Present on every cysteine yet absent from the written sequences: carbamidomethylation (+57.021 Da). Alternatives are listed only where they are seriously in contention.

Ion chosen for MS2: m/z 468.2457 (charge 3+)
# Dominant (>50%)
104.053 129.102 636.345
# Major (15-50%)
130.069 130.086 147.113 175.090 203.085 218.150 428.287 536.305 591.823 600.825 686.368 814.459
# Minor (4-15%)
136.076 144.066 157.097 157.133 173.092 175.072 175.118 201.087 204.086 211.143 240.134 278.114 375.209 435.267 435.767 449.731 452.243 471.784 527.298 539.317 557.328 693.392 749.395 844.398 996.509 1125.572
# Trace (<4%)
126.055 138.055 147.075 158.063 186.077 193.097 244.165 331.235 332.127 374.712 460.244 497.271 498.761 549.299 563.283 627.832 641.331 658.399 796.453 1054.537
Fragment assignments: 104.053: Imm-M; 129.102: y1-H2O; 130.086: y1-NH3; 147.113: y1; 173.092: internal-AE-CO; 175.090: a2; 201.087: internal-AE; 203.085: b2; 211.143: internal-PL; 218.150: y2; 331.235: y3; 332.127: b3; 428.287: y4; 471.784: y8²⁺; 527.298: y9-H2O²⁺; 536.305: y9²⁺; 539.317: y5-H2O; 557.328: y5; 591.823: y10-H2O²⁺; 600.825: y10²⁺; 627.832: y11-NH3²⁺; 636.345: y11²⁺; 686.368: y6; 796.453: y7-H2O; 814.459: y7
Call: MAEEKKEEPLAK
ID confidence: 99%
Modifications: none
Formula: C60H103N15O21S
Precursor error: -1.5 ppm
Bonds covered: 11 of 11
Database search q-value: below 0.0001
Source protein: Uncharacterized protein (A0A7M7IMA8)
Organism: Nasonia vitripennis
Order not shown by the fragments: none

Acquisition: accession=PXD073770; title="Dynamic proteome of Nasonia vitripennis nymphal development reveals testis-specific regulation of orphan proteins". Origin (species): Nasonia vitripennis. The protein sample was treated with trypsin for digestion. The instrument was Q Exactive HF.